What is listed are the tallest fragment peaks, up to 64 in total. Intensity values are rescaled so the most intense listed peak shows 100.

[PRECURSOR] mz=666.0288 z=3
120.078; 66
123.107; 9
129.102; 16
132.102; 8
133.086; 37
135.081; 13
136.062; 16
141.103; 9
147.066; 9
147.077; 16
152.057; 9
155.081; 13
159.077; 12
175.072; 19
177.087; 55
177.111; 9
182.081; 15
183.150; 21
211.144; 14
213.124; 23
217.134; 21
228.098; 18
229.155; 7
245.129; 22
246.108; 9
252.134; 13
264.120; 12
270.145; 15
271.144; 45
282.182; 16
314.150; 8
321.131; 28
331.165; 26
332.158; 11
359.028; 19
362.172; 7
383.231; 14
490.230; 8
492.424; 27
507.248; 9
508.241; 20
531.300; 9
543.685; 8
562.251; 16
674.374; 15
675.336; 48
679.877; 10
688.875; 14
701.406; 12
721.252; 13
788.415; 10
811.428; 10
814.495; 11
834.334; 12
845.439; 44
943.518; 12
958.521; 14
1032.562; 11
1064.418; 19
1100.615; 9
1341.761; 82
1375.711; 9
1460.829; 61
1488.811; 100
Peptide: LPATYEIGIVRQFPFSSA (99%)
Mods: none | Monoisotopic mass: 1995.0466 Da | Intensity explained: 48% | Backbone bonds with an ion: 11 of 17 | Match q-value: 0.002
Peak assignments:
- 177.09: y2+ +SA
- 264.12: y3+ +S
- 508.24: y5+ +PF
- 211.14: b2+ +LP
- 282.18: b3+ +A
- 383.23: b4+ +T
- 675.34: b6+ +YE
- 788.42: b7+ +I
- 845.44: b8+ +G
- 958.52: b9+ +I
- 1341.76: b12+ +VRQ
- 1488.81: b13+ +F
- 159.08: y2-H2O+
- 246.11: y3-H2O+
- 490.23: y5-H2O+
- 183.15: a2+
- 1460.83: a13+
- 252.13: PAT-H2O internal
- 270.15: PAT internal
- 314.15: PFS-H2O internal
- 332.16: PFS internal
- 507.25: TYEI internal
- 531.30: VRQF internal
- 562.25: PATYE internal

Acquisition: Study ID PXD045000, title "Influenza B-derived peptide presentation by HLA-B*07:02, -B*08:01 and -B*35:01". The material is from Homo sapiens. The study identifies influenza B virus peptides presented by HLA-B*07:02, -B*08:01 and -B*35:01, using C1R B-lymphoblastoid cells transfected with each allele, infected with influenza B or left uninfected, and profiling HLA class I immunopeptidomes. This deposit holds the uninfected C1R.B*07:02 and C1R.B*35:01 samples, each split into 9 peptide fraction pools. Conditions of this sample: strain: C1R.B*35:01; material: B-lymphoblastoid cells; genotype: transfected with HLA-B*35:01; treatment: uninfected; extract: HLA class I peptides immunopurified with W6/32 antibody; fraction: pool 2. Keep in mind that nobody digested this sample with a protease before measuring it. Acquired on Q Exactive.